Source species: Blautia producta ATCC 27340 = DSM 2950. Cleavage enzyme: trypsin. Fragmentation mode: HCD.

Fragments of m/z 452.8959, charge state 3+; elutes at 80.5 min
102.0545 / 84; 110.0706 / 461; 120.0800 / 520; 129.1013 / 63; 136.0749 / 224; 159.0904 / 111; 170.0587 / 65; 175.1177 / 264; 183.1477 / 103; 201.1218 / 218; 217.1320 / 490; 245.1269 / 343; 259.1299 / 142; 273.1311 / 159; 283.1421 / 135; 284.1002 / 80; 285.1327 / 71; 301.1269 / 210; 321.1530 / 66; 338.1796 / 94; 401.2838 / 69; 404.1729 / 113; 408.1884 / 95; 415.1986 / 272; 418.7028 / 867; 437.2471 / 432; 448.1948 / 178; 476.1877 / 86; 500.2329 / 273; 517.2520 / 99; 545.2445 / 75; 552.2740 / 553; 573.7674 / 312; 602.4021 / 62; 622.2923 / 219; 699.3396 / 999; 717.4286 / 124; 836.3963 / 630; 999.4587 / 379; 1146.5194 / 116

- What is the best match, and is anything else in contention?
  LPFYHFDVYR
Assignment confidence: 0.99

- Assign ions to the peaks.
  y1 175.1177, y2 338.1796, y3 437.2471, y4 552.2740, y5 699.3396, y6 836.3963, y6^2 418.7028, y7 999.4587, y7^2 500.2329, y8 1146.5194, y8^2 573.7674, y9^2 622.2923, y9^3 415.1986, y2-17 321.1530, a2 183.1477, internal PF-28 217.1320, internal PF 245.1269, internal YH-28 273.1311, internal HF 285.1327, internal YH 301.1269, internal PFY 408.1884, internal FYH 448.1948, internal PFYH 545.2445, imm H 110.0706, imm F 120.0800, imm Y 136.0749